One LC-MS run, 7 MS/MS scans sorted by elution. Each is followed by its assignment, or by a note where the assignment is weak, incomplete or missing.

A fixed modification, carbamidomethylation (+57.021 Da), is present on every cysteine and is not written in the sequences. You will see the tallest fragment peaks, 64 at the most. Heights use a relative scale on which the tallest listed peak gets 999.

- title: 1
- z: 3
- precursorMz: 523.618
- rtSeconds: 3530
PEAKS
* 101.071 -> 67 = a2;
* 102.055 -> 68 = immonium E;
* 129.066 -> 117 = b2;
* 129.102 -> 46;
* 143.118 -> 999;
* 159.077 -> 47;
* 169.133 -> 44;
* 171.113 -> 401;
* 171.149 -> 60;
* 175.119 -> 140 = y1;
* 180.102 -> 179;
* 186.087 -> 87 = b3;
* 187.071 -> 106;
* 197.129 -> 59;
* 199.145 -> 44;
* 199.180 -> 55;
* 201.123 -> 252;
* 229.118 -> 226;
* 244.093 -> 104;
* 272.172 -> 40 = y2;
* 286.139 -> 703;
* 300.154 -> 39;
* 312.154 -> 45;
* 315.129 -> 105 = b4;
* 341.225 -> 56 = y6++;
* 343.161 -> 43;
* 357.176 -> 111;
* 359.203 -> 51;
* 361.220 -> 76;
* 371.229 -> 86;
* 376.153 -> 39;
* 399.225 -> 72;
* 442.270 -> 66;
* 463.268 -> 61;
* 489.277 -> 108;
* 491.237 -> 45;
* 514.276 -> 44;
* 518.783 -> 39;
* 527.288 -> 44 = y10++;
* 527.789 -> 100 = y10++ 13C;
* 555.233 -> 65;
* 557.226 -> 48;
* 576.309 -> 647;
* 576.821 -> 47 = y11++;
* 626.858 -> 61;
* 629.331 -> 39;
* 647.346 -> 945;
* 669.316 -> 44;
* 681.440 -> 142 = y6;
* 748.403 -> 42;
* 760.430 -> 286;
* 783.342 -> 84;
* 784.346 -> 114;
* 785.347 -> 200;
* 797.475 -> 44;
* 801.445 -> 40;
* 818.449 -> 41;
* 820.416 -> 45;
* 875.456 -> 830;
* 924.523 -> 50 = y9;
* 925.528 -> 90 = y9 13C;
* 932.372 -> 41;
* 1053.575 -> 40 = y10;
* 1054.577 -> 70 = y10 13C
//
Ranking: {"AGGEVVEGADPAKLPR with an M+3 precursor": "90%"}
Calculated mass: 1564.8209 Da

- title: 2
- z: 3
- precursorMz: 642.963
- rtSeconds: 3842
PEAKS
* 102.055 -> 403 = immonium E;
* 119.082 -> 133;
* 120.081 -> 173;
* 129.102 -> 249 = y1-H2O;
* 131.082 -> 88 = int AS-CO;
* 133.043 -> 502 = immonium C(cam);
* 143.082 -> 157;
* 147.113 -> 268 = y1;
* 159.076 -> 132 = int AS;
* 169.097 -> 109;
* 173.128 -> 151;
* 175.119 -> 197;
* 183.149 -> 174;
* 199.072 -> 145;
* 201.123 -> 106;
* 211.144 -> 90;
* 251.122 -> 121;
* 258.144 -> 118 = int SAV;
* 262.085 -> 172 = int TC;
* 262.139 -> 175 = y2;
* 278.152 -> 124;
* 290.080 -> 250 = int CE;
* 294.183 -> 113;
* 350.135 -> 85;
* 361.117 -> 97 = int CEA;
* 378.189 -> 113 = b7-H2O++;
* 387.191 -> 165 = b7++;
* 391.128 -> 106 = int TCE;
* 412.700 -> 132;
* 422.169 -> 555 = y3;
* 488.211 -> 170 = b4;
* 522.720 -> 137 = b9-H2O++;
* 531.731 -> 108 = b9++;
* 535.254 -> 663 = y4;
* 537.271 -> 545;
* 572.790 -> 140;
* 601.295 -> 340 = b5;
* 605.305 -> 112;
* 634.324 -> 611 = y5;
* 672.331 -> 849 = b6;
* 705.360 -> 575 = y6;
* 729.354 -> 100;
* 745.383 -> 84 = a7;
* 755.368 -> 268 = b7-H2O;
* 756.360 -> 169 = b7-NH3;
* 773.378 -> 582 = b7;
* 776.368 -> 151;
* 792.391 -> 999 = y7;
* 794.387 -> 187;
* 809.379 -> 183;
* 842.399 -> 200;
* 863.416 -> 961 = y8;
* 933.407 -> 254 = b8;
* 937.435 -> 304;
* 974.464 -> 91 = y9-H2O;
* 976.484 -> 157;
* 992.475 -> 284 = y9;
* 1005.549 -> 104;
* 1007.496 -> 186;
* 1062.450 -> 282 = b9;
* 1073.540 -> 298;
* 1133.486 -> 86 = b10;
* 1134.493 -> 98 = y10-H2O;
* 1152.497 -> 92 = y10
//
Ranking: {"SRDELATCEASAVICDK with an M+2 precursor": "99%"}
Calculated mass: 1923.8666 Da

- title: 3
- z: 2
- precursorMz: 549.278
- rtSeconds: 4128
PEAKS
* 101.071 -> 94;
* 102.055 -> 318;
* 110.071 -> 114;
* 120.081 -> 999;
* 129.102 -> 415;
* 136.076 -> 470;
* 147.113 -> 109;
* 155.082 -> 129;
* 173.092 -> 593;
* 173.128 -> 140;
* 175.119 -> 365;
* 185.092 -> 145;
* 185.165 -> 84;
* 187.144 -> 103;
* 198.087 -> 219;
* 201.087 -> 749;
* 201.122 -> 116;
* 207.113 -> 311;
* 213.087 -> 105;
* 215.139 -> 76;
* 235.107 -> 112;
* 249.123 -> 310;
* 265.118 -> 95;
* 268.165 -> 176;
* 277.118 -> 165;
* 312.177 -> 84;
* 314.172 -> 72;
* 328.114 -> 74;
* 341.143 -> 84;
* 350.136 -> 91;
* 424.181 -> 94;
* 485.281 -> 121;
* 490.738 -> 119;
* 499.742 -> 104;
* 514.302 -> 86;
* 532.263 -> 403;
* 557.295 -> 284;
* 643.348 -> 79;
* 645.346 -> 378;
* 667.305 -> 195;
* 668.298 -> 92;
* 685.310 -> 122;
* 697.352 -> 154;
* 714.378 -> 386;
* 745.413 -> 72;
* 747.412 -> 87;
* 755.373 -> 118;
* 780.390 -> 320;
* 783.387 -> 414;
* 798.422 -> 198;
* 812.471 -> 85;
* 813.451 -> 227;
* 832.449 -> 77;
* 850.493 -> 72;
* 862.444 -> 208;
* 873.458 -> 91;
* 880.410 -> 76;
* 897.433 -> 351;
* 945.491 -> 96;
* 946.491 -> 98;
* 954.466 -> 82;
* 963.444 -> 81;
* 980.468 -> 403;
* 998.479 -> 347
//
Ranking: unidentified

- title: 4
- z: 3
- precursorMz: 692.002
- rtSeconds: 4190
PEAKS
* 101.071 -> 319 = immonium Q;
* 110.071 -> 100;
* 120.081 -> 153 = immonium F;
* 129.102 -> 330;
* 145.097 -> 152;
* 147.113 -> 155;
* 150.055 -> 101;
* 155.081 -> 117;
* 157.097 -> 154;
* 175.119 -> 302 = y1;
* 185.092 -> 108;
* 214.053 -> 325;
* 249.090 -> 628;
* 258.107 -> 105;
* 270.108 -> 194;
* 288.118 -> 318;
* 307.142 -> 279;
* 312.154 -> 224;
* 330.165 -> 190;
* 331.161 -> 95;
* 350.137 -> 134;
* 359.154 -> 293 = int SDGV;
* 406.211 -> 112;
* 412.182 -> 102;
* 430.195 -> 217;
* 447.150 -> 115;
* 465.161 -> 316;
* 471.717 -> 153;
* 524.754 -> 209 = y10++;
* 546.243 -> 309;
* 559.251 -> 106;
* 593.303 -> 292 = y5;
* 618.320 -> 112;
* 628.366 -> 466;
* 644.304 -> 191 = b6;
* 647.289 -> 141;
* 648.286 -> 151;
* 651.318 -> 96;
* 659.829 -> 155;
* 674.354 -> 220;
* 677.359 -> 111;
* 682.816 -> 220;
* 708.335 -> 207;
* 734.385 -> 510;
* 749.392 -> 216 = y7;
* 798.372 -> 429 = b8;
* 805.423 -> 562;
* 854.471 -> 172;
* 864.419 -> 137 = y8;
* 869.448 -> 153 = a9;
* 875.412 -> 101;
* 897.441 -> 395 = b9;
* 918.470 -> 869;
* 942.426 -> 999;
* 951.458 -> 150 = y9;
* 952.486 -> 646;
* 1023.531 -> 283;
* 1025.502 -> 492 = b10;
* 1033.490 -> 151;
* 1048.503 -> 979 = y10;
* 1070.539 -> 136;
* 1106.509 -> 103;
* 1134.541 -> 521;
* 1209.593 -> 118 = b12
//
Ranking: {"TDRPSSPGVQPSDGVGVFDR with an M+1 precursor": "90%"}
Calculated mass: 2071.9923 Da

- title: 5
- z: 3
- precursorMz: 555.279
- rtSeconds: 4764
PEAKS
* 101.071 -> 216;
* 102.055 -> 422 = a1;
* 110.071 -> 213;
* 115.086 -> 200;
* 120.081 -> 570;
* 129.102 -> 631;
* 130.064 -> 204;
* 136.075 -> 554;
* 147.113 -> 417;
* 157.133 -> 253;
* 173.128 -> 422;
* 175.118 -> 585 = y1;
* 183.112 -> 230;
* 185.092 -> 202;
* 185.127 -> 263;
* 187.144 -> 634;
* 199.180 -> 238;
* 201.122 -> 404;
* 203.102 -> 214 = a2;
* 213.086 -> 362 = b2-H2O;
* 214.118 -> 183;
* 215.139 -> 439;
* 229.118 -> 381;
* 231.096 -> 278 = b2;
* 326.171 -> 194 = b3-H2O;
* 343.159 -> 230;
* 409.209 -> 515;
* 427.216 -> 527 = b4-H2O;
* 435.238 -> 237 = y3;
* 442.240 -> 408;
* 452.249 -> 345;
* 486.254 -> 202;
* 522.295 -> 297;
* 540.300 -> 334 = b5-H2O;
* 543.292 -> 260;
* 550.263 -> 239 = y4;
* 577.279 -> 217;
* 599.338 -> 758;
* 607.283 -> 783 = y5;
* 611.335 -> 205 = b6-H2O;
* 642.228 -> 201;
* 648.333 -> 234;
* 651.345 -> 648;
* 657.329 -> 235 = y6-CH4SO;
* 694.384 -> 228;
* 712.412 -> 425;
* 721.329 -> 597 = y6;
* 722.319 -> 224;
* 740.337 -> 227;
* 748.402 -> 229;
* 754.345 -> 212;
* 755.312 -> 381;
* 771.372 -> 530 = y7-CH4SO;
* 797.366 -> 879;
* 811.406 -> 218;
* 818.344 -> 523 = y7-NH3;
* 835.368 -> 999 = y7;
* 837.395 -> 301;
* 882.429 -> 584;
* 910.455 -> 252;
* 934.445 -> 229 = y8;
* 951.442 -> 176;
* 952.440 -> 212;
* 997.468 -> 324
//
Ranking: {"ETLTIATVNNGDM[Oxidation]IR": "99%"}
Calculated mass: 1662.8247 Da

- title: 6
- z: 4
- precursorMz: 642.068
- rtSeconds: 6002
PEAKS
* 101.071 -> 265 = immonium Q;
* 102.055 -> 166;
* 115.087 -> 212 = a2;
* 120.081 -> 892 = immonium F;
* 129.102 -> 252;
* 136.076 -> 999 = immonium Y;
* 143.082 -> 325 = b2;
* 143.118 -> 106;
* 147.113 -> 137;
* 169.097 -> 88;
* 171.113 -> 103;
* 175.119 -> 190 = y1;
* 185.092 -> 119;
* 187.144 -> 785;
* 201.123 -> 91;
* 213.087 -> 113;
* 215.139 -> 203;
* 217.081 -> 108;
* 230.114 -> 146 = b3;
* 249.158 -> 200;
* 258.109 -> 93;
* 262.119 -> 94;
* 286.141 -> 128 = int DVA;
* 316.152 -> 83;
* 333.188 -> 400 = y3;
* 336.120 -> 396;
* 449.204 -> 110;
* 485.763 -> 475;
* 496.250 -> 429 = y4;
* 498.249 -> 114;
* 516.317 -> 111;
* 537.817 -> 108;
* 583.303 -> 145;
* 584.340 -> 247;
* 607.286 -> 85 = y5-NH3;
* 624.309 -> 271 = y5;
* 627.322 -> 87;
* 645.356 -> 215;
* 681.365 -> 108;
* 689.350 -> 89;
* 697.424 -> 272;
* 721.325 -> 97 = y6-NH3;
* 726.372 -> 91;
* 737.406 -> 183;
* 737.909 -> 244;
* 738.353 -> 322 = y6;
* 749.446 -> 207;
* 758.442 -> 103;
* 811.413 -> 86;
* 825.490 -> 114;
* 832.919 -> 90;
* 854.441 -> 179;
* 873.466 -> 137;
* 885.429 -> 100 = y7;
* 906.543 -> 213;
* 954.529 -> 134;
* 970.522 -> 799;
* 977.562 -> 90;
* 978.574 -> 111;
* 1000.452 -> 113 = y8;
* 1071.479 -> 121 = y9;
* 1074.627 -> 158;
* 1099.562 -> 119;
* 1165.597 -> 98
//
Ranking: {"AASPAGAYLIGHDVAVADFNQYGTR with an M+1 precursor": "90%"}
Calculated mass: 2563.2455 Da

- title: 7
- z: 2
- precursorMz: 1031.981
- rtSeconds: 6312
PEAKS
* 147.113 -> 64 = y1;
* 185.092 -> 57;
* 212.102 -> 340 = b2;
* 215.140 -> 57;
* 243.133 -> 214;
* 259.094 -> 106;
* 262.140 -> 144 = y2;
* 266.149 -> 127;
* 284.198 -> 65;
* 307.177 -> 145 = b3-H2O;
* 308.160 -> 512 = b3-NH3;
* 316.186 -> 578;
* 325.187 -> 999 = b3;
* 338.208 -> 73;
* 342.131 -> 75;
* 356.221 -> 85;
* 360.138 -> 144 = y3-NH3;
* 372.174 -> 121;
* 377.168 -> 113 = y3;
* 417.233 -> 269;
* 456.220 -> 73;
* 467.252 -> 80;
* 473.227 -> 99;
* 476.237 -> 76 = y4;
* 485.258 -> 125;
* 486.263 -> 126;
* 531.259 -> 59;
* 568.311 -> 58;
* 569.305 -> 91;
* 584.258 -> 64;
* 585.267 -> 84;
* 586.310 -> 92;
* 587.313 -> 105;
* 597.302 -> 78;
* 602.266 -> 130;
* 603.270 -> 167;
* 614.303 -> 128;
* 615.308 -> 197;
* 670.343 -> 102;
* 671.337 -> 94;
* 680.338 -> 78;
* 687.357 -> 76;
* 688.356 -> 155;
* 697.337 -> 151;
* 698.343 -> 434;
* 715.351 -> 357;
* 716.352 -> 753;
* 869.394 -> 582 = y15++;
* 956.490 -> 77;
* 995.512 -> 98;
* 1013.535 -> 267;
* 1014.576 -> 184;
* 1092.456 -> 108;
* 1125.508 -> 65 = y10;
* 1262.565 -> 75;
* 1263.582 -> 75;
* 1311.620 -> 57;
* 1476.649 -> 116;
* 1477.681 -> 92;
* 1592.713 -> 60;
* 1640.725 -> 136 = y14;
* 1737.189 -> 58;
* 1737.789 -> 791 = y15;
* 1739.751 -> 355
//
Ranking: {"NPIPPTMWSYNDAVVDDK with an M+1 precursor": "90%"}
Calculated mass: 2060.9513 Da

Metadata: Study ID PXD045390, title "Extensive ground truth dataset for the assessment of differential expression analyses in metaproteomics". Digestion: trypsin. How were the spectra acquired? On Orbitrap Exploris 480, using HCD.